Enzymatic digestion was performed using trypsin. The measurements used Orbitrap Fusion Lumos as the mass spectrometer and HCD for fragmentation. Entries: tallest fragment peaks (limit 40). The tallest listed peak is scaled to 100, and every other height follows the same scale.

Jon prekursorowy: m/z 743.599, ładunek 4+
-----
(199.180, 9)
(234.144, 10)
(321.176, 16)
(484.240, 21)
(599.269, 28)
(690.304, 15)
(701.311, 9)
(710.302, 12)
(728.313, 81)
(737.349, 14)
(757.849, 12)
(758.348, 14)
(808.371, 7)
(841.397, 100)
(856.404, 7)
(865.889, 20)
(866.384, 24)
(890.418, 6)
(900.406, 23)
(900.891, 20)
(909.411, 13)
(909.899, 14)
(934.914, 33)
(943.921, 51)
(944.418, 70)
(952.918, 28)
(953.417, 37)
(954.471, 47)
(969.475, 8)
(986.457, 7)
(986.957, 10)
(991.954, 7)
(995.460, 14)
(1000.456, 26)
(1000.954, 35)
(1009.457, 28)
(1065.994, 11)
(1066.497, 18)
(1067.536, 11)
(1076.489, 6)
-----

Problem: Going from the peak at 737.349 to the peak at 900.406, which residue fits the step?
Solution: The residue matching the gap of 163.057 is tyrosine (Y), residue mass 163.063.

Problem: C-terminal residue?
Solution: K = lysine.

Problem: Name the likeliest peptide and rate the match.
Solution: KTASAYDYGYSHGLTDSSLLLEDYSSK
How sure: confident

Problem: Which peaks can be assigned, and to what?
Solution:
- y7, 841.397
- y6, 728.313
- b18-NH3^2, 944.418
- b18-H2O^2, 943.921
- y8, 954.471
- b18^2 isotope, 953.417
- b19-NH3^2, 1000.954
- b19^2, 1009.457
- b18^2, 952.918
- y5, 599.269
- b19-H2O^2, 1000.456
- b16^2 isotope, 866.384
- b8, 900.406
- y4, 484.240
- b16^2, 865.889
- b17-NH3^2, 900.891
- b20^2 isotope, 1066.497
- y3, 321.176
- b14^2 isotope, 758.348
- b7, 737.349
- b17^2, 909.411
- y6-H2O, 710.302
- b14^2, 757.849
- b20^2, 1065.994
- y2, 234.144
- b13^2, 701.311
- b15^2, 808.371

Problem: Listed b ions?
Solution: b7, b8, b13, b14, b15, b16, b17, b18, b19 and b20.

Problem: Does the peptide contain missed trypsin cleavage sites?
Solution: 1: after K1.